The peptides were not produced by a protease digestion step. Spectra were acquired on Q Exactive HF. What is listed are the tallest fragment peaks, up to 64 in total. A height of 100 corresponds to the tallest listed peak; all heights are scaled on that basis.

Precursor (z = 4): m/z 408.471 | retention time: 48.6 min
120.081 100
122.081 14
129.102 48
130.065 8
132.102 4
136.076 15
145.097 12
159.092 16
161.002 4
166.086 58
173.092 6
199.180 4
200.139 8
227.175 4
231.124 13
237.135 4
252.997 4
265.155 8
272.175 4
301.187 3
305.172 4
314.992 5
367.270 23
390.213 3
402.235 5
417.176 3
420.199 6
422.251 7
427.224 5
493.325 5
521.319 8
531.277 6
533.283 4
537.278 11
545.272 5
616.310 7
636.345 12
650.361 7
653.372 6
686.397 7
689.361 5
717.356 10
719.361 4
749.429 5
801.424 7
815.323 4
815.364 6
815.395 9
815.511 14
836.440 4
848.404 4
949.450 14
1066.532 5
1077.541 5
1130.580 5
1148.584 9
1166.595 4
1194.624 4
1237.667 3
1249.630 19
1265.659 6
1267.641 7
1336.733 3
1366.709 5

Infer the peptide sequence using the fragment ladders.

Neutral precursor mass: 1629.855 Da, from m/z 408.471 at charge 4+.

y ions, from the C-terminus, starting at water plus a proton (19.018):
y1 166.086: +147.068 = F
y2 265.155: +99.069 = V
y? 686.397: +421.242 = a gap of unknown composition
y? 801.424: +115.027 = D
Spacing between the final y ion and MH+: 829.44 = a gap of unknown composition

Take a proton (1.007) as the start and read the b series from the N-terminus:
b2 173.092: +172.085 = a gap that may be A + T (this step gives no order)
b3 301.187: +128.095 = K
b4 402.235: +101.048 = T
b5 531.277: +129.042 = E
b6 717.356: +186.079 = W
b? 1130.580: +413.224 = a gap of unknown composition
b? 1267.641: +137.061 = H
b? 1366.709: +99.068 = V
Last b ion to MH+ minus water: 246.14 = a gap that may be F + V (this step gives no order)

From b 717.356, y 801.424 and the neutral mass: 113.09 = L/I
From b 1130.580, y 686.397 and the neutral mass: 185.11 = a gap that may be G + K (this step gives no order)

These singly charged ions give only part of the sequence: [172.085 Da]KTEWLD[185.11 Da]HVVF. L stands for leucine or isoleucine, which have the same mass.

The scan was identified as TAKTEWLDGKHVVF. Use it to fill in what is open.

172.085 = TA (calculated 172.085)
185.11 = GK (calculated 185.116)
Peptide mass: 1629.851 Da (calculated).

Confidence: 99%
Labelled peaks: imm(F) at 120.081, a2+ at 145.097, imm(W) at 159.092, y1+ at 166.086, b2+ at 173.092, int(AK) at 200.139, int(HV) at 237.135, y2+ at 265.155, b3+ at 301.187, b4+ at 402.235, int(TEW) at 417.176, int(GKHV) at 422.251, b5+ at 531.277, int(KTEW) at 545.272, y6+ at 686.397, a6+ at 689.361, b6+ at 717.356, y7+ at 801.424, b10+ at 1130.580, b11-H2O+ at 1249.630, b11+ at 1267.641, b12+ at 1366.709